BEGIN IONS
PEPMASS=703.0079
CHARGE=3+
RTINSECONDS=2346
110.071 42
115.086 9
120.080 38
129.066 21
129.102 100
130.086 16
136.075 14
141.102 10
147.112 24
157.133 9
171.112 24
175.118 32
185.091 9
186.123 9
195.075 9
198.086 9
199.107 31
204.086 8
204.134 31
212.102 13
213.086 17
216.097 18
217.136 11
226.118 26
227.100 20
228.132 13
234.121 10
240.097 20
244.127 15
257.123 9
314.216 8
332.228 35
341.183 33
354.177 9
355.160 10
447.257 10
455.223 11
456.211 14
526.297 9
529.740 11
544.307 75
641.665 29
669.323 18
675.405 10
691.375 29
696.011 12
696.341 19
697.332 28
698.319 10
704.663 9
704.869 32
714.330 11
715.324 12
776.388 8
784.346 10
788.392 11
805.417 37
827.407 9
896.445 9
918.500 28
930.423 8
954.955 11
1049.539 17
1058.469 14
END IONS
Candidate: TPQQTSASQ[+0.9840]QMLNFPDKGK
Est. probability: 45%
Not ruled out: TPQQTSASQQ[+0.9840]MLNFPDKGK 35%; TPQQ[+0.9840]TSASQQMLNFPDKGK 10%; TPQ[+0.9840]QTSASQQMLNFPDKGK 5%
The site of the modification is ambiguous.
Source protein: SWI/SNF complex subunit SMARCC2 (SMARCC2, Q8TAQ2); Protein positions: 548-566; Taxon: Homo sapiens; Precursor neutral mass: 2106.002 Da
Assignments (first sequence):
  120.080 imm F
  129.102 y1-H2O
  130.086 y1-NH3
  147.112 y1
  171.112 a2
  185.091 int PD-CO
  186.123 y2-H2O
  199.107 b2
  204.134 y2
  213.086 int PD
  226.118 int PQ
  228.132 int LN
  244.127 int DK
  257.123 int QQ
  314.216 y3-H2O
  332.228 y3
  341.183 int PDK
  354.177 int PQQ
  447.257 y4
  455.223 b4
  526.297 y5-H2O
  544.307 y5
  669.323 y18+++
  691.375 y6
  784.346 b8-NH3
  788.392 y7-NH3
  805.417 y7
  918.500 y8
  954.955 y17++
  1049.539 y9
  1058.469 b10

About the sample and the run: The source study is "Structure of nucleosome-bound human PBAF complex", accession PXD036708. Species of origin: Homo sapiens. Recorded for this sample: strain: Expi293F; material: purified recombinant PBAF complex bound to acetylated nucleosome; treatment: DSS cross-linking with ADP-BeF3. The digest was prepared with trypsin. Acquisition details: instrument Q Exactive, fragmentation HCD.